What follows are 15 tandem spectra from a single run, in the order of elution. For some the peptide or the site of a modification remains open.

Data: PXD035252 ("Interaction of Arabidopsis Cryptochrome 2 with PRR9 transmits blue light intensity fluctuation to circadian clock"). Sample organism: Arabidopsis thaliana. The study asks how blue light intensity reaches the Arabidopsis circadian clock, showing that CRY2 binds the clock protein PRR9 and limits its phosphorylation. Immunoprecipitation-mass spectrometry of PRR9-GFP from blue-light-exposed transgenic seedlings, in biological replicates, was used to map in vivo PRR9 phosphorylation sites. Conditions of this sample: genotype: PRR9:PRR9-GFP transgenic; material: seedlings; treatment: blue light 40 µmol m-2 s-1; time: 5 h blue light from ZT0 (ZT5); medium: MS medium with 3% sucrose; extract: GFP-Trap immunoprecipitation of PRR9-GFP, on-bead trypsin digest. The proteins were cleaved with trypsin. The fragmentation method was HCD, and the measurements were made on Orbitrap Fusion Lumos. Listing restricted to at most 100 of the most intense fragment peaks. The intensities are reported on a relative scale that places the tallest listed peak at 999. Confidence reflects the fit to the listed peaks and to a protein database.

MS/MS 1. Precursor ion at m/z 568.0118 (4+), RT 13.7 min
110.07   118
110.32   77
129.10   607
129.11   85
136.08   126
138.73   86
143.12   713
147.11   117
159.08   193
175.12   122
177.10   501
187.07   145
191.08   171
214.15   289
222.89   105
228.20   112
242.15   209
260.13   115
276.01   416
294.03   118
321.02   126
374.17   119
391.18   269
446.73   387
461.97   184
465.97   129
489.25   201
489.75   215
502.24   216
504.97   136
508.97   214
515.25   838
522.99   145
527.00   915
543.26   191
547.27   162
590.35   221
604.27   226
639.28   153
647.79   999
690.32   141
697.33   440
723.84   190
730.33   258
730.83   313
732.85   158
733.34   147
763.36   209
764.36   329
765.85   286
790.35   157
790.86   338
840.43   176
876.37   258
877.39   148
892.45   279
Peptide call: no reliable match

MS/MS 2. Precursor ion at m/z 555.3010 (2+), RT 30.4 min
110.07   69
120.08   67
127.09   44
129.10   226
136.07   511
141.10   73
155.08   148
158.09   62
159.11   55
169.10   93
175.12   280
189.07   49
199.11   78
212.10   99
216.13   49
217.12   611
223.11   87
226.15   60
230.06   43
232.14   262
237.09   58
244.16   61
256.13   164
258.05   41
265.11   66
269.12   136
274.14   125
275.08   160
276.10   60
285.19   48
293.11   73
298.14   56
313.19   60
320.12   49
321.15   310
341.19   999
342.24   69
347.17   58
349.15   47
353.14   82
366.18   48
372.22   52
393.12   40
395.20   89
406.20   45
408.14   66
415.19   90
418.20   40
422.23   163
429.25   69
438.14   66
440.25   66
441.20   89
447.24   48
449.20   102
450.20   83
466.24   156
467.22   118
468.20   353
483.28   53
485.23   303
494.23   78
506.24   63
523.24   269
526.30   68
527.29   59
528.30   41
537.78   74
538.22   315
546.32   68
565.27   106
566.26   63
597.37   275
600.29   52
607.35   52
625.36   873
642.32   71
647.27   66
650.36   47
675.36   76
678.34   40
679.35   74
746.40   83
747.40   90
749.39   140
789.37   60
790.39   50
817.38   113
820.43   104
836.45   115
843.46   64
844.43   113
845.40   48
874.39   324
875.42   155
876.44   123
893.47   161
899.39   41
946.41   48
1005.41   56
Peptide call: KGVSGPVPNGPT
Reliability: almost certain
Could also be: -
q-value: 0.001
Peptide ends: one end was not made by the enzyme
Stretches of unproven order: K1-V3, P8-N9, P11-T12
Peak annotations:
169.10	b2-NH3
199.11	y2-H2O
217.12	y2
256.13	y3-H2O
269.12	int PNG
274.14	y3
285.19	b3
313.19	b7^2
372.22	b4
429.25	b5
447.24	b10^2
467.22	y5-H2O
468.20	y5-NH3
485.23	y5
526.30	b6
597.37	a7
607.35	b7-H2O
625.36	b7
836.45	b9
876.44	b10-NH3
893.47	b10

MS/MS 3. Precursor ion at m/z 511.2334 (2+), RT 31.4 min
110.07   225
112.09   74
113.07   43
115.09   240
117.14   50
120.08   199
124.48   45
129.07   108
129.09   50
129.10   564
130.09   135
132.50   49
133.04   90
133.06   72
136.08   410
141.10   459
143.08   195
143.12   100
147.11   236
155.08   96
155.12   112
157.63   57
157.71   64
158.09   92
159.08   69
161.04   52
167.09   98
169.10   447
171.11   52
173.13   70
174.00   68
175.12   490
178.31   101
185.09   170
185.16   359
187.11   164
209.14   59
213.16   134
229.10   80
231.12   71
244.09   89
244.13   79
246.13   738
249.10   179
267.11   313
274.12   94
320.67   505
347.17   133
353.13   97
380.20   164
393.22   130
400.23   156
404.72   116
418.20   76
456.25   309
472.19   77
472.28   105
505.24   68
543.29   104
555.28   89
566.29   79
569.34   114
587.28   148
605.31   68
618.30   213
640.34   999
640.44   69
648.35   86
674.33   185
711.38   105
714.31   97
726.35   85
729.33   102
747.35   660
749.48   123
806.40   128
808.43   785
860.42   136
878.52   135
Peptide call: C[Carbamidomethyl]IESMPAGR as its M+1 isotope
Reliability: almost certain
Could also be: -
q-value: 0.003
Stretches of unproven order: C1-I2, S4-M5, P6-G8
Peak annotations:
112.09	imm R-NH3
133.04	a1
158.09	y1-NH3
175.12	y1
246.13	a2
274.12	b2
400.23	y4
472.19	b4-H2O
618.30	y6
729.33	y7-H2O
747.35	y7

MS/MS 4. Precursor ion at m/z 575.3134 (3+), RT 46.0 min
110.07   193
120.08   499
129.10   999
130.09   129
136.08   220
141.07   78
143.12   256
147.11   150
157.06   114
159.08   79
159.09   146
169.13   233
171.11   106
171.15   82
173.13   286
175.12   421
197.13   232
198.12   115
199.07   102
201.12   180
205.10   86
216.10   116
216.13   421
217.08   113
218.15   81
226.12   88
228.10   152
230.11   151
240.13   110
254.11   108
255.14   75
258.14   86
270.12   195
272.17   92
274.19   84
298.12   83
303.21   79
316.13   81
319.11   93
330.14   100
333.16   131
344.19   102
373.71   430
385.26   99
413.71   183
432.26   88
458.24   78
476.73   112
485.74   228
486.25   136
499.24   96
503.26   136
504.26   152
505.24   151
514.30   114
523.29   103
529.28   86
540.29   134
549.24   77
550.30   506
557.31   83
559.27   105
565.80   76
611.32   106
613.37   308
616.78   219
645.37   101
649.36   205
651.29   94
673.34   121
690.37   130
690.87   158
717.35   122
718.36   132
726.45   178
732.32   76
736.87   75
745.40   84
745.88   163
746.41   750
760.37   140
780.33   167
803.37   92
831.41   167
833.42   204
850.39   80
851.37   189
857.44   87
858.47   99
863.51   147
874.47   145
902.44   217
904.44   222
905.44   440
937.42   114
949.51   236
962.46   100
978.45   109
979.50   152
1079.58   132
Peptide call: SKQSNVSEHLVEIPR as its M+1 isotope
Reliability: highly likely
Could also be: -
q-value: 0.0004
Stretches of unproven order: S1-K2, S4-V6, S7-E8
Peak annotations:
110.07	imm H
175.12	y1
198.12	b2-H2O
216.13	b2
255.14	y2-NH3
272.17	y2
344.19	b3
385.26	y3
432.26	y7^2
499.24	b9^2
514.30	y4
540.29	y9^2
613.37	y5
690.37	y12^2
690.87	y12^2 iso1
726.45	y6
745.40	y13-H2O^2
745.88	y13-NH3^2
863.51	y7
1079.58	y9

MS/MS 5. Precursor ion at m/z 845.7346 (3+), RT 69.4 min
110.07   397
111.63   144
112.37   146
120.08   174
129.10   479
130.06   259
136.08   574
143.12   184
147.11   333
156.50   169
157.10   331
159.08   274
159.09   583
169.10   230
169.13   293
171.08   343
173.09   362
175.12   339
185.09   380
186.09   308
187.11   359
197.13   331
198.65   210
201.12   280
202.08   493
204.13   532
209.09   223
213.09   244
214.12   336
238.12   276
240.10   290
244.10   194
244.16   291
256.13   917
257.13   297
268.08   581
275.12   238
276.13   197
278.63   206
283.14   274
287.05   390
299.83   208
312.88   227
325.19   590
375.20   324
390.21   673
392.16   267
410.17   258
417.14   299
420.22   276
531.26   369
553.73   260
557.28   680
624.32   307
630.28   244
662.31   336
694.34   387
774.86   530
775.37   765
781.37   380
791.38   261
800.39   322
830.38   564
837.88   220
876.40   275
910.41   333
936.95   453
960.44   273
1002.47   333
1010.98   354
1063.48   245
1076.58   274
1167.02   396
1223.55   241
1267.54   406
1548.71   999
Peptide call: SPAFQMPVQPALNQDESHGPNNR as its M+1 isotope
Reliability: almost certain
Could also be: -
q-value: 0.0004
Stretches of unproven order: S1-P2, F4-Q5, P7-Q9, P10-L12, N13-D15, G19-N22
Peak annotations:
110.07	imm H
120.08	imm F
157.10	a2
175.12	y1
185.09	b2
238.12	b3-H2O
256.13	b3
325.19	int PVQ
531.26	b5
557.28	y5
694.34	y6
774.86	y14^2
775.37	y14^2 iso1
781.37	y7
830.38	y15-NH3^2
910.41	y8
936.95	y17^2
1002.47	y18^2
1267.54	y11
1548.71	y14

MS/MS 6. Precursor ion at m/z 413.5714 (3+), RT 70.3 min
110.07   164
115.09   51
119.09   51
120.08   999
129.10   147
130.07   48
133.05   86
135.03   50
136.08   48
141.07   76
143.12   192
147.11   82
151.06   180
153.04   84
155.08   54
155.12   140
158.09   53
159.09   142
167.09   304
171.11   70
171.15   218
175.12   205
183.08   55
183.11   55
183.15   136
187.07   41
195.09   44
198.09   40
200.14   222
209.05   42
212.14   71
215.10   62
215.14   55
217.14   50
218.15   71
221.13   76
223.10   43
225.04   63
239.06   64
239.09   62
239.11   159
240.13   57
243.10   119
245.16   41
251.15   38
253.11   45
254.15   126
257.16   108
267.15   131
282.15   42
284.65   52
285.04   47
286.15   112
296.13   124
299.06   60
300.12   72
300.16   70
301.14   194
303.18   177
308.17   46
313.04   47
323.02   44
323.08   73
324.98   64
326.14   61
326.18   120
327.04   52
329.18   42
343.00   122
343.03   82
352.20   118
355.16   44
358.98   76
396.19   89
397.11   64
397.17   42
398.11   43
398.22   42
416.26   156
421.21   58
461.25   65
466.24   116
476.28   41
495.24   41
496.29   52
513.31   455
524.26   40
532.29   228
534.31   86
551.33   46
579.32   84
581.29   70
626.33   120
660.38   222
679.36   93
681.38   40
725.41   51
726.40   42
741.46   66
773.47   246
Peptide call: GITH[Carbamidomethyl]LFPIQR
Reliability: about even
Could also be: [Carbamidomethyl]-GITHLFPIQR (less likely)
The fragments leave the site open.
Peak annotations for the first candidate:
110.07	imm H
120.08	imm F
143.12	a2
158.09	y1-NH3
171.11	b2
175.12	y1
254.15	b3-H2O
257.16	y4^2
286.15	y2-NH3
303.18	y2
416.26	y3
466.24	b4
496.29	y4-NH3
513.31	y4
551.33	a5
579.32	b5
660.38	y5
726.40	b6
773.47	y6

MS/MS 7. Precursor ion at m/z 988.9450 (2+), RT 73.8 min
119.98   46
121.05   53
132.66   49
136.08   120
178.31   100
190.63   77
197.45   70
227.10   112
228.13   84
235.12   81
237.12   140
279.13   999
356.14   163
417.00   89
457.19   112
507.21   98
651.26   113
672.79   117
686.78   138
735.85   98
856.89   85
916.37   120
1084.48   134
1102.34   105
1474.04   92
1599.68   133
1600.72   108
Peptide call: TPEEFSQGHAC[Carbamidomethyl]GAINVPY
Reliability: highly likely
Could also be: -
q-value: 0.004
Peptide ends: one end was not made by the enzyme
Stretches of unproven order: T1-E4, F5-H9, C11-G12, I14-N15, P17-Y18
Peak annotations:
136.08	imm Y
227.10	int PE
228.13	int IN
279.13	y2
356.14	int PEE
457.19	b4
507.21	b9^2
651.26	b12^2
686.78	b13^2
1084.48	b10
1599.68	b15

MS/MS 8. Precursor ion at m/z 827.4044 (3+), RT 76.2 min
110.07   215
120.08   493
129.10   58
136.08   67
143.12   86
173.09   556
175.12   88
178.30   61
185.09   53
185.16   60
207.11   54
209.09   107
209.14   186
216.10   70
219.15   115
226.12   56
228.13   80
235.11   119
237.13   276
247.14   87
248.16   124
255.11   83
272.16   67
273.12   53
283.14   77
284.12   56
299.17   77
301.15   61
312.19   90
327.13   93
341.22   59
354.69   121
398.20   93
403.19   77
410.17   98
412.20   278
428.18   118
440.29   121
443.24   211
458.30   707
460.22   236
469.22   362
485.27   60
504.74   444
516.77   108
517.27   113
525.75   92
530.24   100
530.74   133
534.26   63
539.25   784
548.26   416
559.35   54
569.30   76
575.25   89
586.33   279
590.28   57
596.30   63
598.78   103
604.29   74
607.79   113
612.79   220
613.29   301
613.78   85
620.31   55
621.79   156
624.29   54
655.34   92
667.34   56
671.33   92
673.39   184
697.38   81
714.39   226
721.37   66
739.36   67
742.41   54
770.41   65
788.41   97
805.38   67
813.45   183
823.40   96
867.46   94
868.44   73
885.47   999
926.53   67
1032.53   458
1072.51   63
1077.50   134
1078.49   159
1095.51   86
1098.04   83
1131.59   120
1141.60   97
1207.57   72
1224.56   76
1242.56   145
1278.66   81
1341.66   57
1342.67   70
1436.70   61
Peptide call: HVSETMLMNASFVFPDNTPLTK as its M+1 isotope
Reliability: highly likely
Could also be: -
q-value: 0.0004
Stretches of unproven order: H1-V2, S3-S11, P19-L20, T21-K22
Peak annotations:
110.07	imm H
120.08	imm F
129.10	y1-H2O
209.14	a2
237.13	b2
248.16	y2
312.19	int TPL
327.13	int PDN
428.18	int PDNT
440.29	y4-H2O
443.24	y8^2
458.30	y4
516.77	y9^2
517.27	y9^2 iso1
559.35	y5
673.39	y6
770.41	y7-H2O
788.41	y7
867.46	y8-H2O
868.44	y8-NH3
885.47	y8
1032.53	y9
1131.59	y10
1278.66	y11

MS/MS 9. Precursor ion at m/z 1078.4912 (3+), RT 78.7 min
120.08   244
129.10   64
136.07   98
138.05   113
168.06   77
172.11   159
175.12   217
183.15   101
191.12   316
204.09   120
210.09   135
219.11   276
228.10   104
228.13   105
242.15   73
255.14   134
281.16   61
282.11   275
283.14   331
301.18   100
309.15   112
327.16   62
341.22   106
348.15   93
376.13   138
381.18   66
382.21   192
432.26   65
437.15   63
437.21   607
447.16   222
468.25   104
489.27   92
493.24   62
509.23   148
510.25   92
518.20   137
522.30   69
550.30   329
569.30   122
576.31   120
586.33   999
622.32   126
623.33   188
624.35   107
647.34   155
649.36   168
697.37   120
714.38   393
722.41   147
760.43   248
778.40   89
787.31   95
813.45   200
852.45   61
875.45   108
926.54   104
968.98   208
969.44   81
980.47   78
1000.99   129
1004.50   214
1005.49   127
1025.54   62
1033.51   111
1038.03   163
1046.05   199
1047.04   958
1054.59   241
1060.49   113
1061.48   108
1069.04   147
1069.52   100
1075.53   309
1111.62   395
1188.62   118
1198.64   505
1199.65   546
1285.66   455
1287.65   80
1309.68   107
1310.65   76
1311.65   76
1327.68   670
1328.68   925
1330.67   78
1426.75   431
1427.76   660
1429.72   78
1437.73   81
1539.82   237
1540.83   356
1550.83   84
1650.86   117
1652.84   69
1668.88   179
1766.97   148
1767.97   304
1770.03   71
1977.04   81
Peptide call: AFETETGDDSVSGHQEEQPLAEDIASSVQR as its M+1 isotope
Reliability: highly likely
Could also be: -
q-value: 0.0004
Stretches of unproven order: A1-F2, T4-Q18, S27-Q29
Peak annotations:
120.08	imm F
175.12	y1
191.12	a2
219.11	b2
348.15	b3
489.27	y4
576.31	y5
647.34	y6
760.43	y7
875.45	y8
1004.50	y9
1075.53	y10
1188.62	y11
1285.66	y12

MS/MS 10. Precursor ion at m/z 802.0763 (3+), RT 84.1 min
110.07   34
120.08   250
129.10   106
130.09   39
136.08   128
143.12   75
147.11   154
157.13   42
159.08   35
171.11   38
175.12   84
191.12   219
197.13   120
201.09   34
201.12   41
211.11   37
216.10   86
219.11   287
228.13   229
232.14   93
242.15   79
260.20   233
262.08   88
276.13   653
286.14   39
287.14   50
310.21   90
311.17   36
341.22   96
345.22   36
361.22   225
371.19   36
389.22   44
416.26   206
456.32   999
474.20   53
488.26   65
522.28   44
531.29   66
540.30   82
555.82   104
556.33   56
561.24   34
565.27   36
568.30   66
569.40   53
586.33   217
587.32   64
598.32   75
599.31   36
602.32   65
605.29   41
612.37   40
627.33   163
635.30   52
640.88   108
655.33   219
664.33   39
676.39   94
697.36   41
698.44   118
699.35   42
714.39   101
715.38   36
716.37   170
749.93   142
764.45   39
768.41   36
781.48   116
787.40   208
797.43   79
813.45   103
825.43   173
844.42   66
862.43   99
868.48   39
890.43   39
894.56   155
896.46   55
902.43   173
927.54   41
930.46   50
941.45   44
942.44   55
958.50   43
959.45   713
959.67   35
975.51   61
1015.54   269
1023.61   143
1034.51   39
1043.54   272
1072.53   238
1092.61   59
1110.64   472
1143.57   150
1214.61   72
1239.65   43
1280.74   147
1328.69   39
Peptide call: VQLAE[Carbamidomethyl]TYLSQAALGDANADAIGR
Reliability: more likely than not
Could also be: -
Peak annotations:
136.08	imm Y
175.12	y1
211.11	b2-NH3
228.13	b2
232.14	y2
242.15	int ALG
286.14	int LGD
287.14	int SQA
341.22	b3
345.22	y3
371.19	int LAE[Carbamidomethyl]
416.26	y4
531.29	y5
598.32	b5
602.32	y6
716.37	y7
787.40	y8
844.42	b7-H2O
862.43	b7
902.43	y9
941.45	y10-H2O
942.44	y10-NH3
958.50	b8-NH3
959.45	y10
975.51	b8
1072.53	y11
1143.57	y12
1214.61	y13

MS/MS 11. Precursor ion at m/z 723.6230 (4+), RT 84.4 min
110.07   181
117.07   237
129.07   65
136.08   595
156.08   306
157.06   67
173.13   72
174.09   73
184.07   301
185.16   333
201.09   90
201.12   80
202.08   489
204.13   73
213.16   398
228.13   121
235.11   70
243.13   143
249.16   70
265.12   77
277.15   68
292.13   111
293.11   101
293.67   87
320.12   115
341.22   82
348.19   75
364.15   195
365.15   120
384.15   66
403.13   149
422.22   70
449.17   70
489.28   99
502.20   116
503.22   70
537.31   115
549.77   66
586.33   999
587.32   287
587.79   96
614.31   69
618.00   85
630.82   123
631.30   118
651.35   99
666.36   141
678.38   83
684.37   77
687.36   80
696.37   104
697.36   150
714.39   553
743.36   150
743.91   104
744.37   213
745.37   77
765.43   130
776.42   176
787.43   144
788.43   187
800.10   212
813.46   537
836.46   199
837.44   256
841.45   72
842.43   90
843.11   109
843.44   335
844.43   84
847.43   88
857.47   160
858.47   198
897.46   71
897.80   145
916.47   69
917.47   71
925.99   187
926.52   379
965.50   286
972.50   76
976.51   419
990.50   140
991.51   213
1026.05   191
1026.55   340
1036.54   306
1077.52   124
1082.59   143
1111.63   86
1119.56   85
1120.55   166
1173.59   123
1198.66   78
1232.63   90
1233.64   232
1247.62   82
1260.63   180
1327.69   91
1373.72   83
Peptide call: [Carbamidomethyl]-SGYEAYLVTHNLLISHAEAVEAYRK
Reliability: more likely than not
Could also be: -
Peak annotations:
110.07	imm H
117.07	a1
136.08	imm Y
174.09	a2
184.07	b2-H2O
202.08	b2
341.22	int NLL
348.19	int AYL
364.15	int YEA
365.15	b3
537.31	y4
630.82	y11^2
651.35	y17^3
666.36	y5
684.37	y18^3
687.36	y12^2
743.91	y13^2
765.43	y6
776.42	y20^3
800.10	y21^3
836.46	y7
843.11	y22^3
857.47	y15^2
897.46	y23^3
897.80	y23^3 iso1
916.47	y24^3
917.47	y16-NH3^2
925.99	y16^2
965.50	y8
976.51	y17^2
1026.05	y18^2
1026.55	y18^2 iso1
1036.54	y9
1082.59	y19^2
1173.59	y10
1260.63	y11
1373.72	y12

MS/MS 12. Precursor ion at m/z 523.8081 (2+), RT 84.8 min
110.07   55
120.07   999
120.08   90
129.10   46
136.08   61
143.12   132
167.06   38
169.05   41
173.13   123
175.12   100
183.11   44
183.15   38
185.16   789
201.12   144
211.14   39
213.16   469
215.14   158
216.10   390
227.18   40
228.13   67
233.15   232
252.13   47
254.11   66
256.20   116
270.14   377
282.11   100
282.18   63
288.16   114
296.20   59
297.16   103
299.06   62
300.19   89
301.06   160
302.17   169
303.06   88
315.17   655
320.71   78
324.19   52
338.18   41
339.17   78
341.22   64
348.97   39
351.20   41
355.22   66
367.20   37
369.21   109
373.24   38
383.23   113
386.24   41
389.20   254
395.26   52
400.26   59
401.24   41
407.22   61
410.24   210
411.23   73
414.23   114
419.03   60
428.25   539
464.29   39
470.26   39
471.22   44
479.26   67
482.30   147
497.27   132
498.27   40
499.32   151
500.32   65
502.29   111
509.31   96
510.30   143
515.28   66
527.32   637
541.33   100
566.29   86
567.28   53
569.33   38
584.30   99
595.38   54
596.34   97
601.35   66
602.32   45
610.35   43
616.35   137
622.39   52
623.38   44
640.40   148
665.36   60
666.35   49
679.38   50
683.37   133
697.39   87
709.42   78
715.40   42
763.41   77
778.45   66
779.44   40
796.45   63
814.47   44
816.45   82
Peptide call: LVSQVISSLT
Reliability: almost certain
Could also be: -
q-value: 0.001
Peptide ends: one end was not made by the enzyme
Stretches of unproven order: L1-V2
Peak annotations:
120.07	y1
173.13	int IS-CO
183.11	int IS-H2O
185.16	a2
201.12	int IS
213.16	b2
215.14	y2-H2O
216.10	int SQ
228.13	int QV
233.15	y2
270.14	int ISS-H2O
282.18	b3-H2O
288.16	int ISS
297.16	int VSQ-H2O
300.19	b3
302.17	y3-H2O
315.17	int VSQ
341.22	int QVI
389.20	y4-H2O
400.26	a4
410.24	b4-H2O
414.23	int VSQV
428.25	b4
499.32	a5
502.29	y5-H2O
509.31	b5-H2O
510.30	b5-NH3
527.32	b5
601.35	y6-H2O
622.39	b6-H2O
623.38	b6-NH3
640.40	b6
709.42	b7-H2O
796.45	b8-H2O
814.47	b8
816.45	y8-H2O

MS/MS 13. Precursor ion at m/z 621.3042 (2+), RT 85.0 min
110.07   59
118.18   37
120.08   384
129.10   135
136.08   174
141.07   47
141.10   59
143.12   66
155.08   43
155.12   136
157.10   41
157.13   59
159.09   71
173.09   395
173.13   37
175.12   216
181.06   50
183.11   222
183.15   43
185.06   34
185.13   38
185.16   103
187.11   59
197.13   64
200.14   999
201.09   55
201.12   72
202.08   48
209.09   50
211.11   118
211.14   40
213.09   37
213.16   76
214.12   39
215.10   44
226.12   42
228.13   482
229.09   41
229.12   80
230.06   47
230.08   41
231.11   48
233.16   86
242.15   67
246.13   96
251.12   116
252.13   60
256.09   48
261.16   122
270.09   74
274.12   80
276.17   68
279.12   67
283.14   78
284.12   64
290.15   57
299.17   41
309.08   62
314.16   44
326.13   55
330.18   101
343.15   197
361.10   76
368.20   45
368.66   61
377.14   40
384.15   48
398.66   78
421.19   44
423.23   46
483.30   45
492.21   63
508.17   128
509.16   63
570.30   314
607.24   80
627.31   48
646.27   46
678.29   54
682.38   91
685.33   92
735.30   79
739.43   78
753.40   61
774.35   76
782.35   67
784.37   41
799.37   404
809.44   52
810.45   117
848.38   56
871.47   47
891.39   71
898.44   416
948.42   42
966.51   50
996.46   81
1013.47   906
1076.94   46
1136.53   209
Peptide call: NLDVNDFFTR as its M+1 isotope
Reliability: almost certain
Could also be: -
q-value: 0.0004
Stretches of unproven order: N1-L2
Peak annotations:
120.08	imm F
175.12	y1
187.11	int DV-CO
200.14	a2
201.12	int LD-CO
202.08	int ND-CO
211.11	b2-NH3
214.12	int VN
215.10	int DV
228.13	b2
229.12	int LD
230.08	int ND
276.17	y2
326.13	b3-NH3
423.23	y3
570.30	y4
685.33	y5
782.35	y6-NH3
799.37	y6
898.44	y7
1013.47	y8

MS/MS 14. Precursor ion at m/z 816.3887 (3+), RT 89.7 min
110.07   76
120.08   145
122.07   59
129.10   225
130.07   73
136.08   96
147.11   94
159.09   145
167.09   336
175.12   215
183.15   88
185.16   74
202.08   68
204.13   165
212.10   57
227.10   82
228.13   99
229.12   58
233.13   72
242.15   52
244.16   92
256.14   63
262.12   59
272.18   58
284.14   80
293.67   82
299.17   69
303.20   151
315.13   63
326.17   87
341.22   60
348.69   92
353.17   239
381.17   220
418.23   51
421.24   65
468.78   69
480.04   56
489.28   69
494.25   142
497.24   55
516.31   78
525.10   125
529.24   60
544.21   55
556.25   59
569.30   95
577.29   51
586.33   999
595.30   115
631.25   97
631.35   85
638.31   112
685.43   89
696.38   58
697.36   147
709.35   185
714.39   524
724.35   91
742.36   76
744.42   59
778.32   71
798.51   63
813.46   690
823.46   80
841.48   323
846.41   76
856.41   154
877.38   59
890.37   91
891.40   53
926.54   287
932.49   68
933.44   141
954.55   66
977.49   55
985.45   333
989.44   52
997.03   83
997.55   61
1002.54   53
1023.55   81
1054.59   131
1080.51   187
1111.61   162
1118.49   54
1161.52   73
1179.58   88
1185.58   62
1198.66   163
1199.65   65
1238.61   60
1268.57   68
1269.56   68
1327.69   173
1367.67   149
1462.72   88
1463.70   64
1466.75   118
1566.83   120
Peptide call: [Carbamidomethyl]-HWITFNEPWVFSHAGYDVGK
Reliability: about even
Could also be: H[Carbamidomethyl]WITFNEPWVFSHAGYDVGK (less likely)
The fragments leave the site open.
Peak annotations for the first candidate:
110.07	imm H
120.08	imm F
129.10	y1-H2O
136.08	imm Y
147.11	y1
159.09	imm W
167.09	a1
204.13	y2
303.20	y3
353.17	a2
381.17	b2
418.23	y4
494.25	b3
577.29	b4-H2O
595.30	b4
638.31	y6
709.35	y7
724.35	b5-H2O
742.36	b5
846.41	y8
856.41	b6
933.44	y9
985.45	b7
1080.51	y10
1179.58	y11
1268.57	b9
1462.72	y13

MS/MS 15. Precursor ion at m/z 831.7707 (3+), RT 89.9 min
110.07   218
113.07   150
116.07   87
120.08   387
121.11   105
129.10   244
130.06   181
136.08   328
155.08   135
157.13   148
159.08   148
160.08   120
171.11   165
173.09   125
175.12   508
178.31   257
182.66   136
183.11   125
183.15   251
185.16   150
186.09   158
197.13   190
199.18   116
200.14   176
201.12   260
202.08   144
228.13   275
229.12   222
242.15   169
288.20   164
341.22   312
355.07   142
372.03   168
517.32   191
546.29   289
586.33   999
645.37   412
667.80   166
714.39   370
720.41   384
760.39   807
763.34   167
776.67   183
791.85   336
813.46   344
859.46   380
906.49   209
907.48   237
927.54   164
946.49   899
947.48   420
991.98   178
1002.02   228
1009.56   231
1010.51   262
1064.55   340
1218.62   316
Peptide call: DLLQHLWTGPISNASVDVVQGSR as its M+1 isotope
Reliability: almost certain
Could also be: -
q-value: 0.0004
Stretches of unproven order: D1-L2, L3-L6, T8-G9, P10-I11, S12-A14, V19-S22
Peak annotations:
110.07	imm H
175.12	y1
201.12	a2
229.12	b2
546.29	y5
645.37	y6
720.41	b6
760.39	y7
859.46	y8
906.49	b7
907.48	b7 iso1
946.49	y9
1064.55	b9
1218.62	y12